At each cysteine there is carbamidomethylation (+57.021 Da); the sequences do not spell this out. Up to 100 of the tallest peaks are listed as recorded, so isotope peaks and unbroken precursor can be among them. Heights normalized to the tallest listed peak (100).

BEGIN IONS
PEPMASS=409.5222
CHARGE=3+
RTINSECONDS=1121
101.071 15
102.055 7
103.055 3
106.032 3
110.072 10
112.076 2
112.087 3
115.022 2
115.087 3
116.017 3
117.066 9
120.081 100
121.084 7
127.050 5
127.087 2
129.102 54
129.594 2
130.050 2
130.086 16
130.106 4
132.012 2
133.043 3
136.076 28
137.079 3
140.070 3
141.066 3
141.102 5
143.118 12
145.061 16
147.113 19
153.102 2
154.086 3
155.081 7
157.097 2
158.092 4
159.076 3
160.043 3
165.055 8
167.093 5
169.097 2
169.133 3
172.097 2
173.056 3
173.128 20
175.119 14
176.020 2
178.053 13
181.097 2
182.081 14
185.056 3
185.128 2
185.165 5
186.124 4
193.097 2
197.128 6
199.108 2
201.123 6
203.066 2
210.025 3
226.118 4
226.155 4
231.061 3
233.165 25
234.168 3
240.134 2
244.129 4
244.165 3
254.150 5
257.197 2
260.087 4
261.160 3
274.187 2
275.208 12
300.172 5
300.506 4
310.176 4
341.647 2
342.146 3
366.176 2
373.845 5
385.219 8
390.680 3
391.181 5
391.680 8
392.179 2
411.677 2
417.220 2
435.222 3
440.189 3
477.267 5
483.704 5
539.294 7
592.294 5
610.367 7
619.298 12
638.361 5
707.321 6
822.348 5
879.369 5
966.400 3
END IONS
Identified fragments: y1 (147.11) | y2 (275.21) | y4 (477.27) | y5 (592.29) | y6 (707.32) | y7 (822.35) | y7^2 (411.68) | y8 (879.37) | y8^2 (440.19) | y9 (966.40) | y9^2 (483.70) | b2 (261.16) | y1-H2O (129.10) | y1-NH3 (130.09) | y2-H2O (257.20) | y2-NH3^2 (129.59) | a2 (233.17) | SGD internal (260.09) | immonium F (120.08) | immonium F iso1 (121.08) | a2 iso1 (234.17)
Top candidate: FLSGDDDSDKK - 0.99
Mods: none | Calculated monoisotopic mass: 1225.5463 Da | Precursor error: -1.2 ppm | Matched intensity: 41% | Cleavages seen: 8 of 10 | Order not fixed by the main ion series: F1-L2, S8-D9

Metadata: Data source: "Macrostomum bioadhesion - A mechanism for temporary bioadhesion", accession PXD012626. Sample organism: Macrostomum lignano. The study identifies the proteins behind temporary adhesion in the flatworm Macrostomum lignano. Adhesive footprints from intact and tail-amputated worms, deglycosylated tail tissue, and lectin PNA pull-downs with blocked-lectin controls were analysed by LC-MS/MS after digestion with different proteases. Recorded for this sample: strain: DV1; material: adhesive footprints. The peptides result from digestion with trypsin. The instrument was Q Exactive, and the fragmentation method was HCD.